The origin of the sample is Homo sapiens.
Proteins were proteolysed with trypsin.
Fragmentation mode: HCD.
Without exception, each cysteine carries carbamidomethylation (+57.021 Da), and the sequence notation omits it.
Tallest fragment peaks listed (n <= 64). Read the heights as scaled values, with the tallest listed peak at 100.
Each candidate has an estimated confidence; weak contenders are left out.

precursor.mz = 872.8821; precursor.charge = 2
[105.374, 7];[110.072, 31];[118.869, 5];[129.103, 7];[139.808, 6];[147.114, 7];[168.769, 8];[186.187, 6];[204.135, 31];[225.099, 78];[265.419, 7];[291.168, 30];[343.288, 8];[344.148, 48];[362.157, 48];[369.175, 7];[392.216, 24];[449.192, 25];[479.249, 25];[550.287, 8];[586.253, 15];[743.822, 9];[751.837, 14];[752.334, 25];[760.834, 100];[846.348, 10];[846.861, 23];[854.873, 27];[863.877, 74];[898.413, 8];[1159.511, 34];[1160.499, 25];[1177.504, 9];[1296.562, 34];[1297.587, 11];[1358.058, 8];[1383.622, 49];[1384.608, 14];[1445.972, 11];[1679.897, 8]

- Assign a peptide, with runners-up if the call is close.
  SHHSHSSSSSSSASTSGK (confidence 99%)

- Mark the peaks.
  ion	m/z
y1	147.114
y2	204.135
y3	291.168
y4	392.216
y5	479.249
y6	550.287
y10	898.413
y13	1159.511
y14	1296.562
y15	1383.622
y16^2+	760.834
b2	225.099
b3	362.157
b4	449.192
b5	586.253
y1-18	129.103
y16-18^2+	751.837
y16-17^2+	752.334
b3-18	344.148
p-18^2+	863.877
imm(H)	110.072

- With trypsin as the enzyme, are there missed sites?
  Missed sites: 0.